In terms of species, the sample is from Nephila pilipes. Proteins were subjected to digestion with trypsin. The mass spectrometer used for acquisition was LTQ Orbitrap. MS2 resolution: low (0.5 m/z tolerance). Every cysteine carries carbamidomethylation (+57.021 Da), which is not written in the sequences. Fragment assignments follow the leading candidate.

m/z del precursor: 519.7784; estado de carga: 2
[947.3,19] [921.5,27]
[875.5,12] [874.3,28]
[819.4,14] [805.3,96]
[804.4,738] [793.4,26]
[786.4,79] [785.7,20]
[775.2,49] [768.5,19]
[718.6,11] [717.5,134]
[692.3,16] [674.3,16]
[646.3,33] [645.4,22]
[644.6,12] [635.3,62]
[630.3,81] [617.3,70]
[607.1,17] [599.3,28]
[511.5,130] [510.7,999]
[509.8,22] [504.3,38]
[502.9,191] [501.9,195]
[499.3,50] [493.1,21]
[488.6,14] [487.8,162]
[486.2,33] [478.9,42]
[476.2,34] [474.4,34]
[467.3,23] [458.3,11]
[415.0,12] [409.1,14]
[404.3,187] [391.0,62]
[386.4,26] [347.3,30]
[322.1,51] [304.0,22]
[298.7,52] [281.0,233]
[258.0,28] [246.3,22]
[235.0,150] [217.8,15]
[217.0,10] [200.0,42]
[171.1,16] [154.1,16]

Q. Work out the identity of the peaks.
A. y2+ = 246.3, y3+ = 347.3, y4+ = 404.3, y6+ = 630.3, y7+ = 717.5, y8+ = 804.4, y9++ = 476.2, b2+ = 235.0, b3+ = 322.1, b6+ = 635.3, b8+ = 793.4, y5-H2O+ = 499.3, y8-H2O+ = 786.4, b3-H2O+ = 304.0, b5-H2O+ = 504.3, b6-H2O+ = 617.3, b7-H2O+ = 674.3, prec-H2O++ = 510.7, y7+ 13C = 718.6, y8+ 13C = 805.3

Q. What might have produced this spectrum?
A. {"SM[Oxidation]SSLIGTVK": 0.99}

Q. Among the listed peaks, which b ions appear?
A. b2, b3, b6 and b8.

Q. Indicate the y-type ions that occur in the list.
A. y2, y3, y4, y6, y7, y8 and y9.

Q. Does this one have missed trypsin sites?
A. None were missed.

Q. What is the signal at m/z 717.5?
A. m/z: 717.5 | Ion: y7+ | Description: the last 7 residues (SLIGTVK), charge 1+